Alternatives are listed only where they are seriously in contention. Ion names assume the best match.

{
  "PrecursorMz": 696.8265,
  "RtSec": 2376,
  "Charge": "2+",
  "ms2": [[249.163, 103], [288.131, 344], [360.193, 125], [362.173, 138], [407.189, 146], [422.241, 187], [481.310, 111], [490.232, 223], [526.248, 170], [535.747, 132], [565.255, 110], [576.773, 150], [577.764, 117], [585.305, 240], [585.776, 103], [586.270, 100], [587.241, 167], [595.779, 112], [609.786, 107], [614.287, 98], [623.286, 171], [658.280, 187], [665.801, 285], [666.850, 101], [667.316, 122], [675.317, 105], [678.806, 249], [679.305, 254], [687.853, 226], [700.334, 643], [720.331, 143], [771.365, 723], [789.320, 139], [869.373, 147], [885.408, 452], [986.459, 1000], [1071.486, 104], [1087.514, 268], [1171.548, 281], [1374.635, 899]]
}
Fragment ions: b3-H2O = 288.131, b4 = 407.189, y3 = 422.241, b5-H2O = 490.232, y9-NH3++ = 535.747, y4 = 585.305, y10-H2O++ = 585.776, y10-NH3++ = 586.270, y11-H2O++ = 614.287, y11++ = 623.286, b7-H2O = 675.317, y5 = 700.334, y6 = 771.365, y7 = 885.408, y8 = 986.459, y9 = 1087.514, y10-NH3 = 1171.548
Best hit: FGTTTNADYQFK
Probability correct: 99%
Lower-ranked matches: nothing close
Explained intensity: 55%
Cleavages seen: 8 of 11
Protein: Hypothetical lipoprotein (Fjoh_4720, A5FAP7)
Protein's organism: Flavobacterium johnsoniae
Measured neutral mass: 1391.638 Da
Order not shown by the fragments: G2-T3, Q10-K12

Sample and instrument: The sample was sourced from Flavobacterium johnsoniae. Recorded for this sample: medium: CYE medium. Peptides were produced with trypsin as the protease. Instrument | timsTOF Pro.